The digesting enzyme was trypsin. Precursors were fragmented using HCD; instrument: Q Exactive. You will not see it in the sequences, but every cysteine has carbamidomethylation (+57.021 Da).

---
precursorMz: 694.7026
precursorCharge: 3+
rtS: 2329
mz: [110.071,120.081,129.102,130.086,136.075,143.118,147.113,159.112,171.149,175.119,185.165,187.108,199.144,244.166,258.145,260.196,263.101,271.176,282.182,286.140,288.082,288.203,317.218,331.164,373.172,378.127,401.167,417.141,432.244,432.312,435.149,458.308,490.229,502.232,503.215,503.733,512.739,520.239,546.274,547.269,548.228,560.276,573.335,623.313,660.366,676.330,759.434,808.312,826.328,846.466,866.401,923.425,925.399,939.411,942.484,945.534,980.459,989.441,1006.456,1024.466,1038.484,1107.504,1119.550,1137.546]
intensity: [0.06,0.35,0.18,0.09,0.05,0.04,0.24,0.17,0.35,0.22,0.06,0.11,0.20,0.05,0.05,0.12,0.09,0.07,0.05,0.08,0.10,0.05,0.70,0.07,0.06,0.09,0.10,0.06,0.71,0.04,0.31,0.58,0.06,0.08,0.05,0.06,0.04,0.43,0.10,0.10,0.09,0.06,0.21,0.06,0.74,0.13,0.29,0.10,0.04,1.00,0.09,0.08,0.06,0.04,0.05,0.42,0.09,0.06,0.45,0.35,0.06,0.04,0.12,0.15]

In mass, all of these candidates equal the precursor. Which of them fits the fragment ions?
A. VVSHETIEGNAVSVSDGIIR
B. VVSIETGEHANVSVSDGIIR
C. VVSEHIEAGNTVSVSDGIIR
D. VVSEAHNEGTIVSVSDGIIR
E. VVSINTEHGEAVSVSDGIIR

D, sequence VVSEAHNEGTIVSVSDGIIR. The number of matched b and y ions is 11 for A, 11 for B, 11 for C, 16 for D and 11 for E.

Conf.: 99%
Assigned peaks: [(110.071, "Imm-H"), (159.112, "int(VS-CO)"), (171.149, "a2"), (175.119, "y1"), (187.108, "int(VS)"), (199.144, "b2"), (271.176, "y2-NH3"), (286.140, "int(DGI)"), (288.203, "y2"), (373.172, "int(SDGI)"), (458.308, "y4"), (503.733, "b10-H2O 2+"), (512.739, "b10 2+"), (560.276, "b11-H2O 2+"), (573.335, "y5"), (623.313, "b6"), (660.366, "y6"), (759.434, "y7"), (846.466, "y8"), (866.401, "b8"), (923.425, "b9"), (942.484, "y18 2+"), (945.534, "y9"), (1006.456, "b10-H2O"), (1024.466, "b10"), (1119.550, "b11-H2O"), (1137.546, "b11")]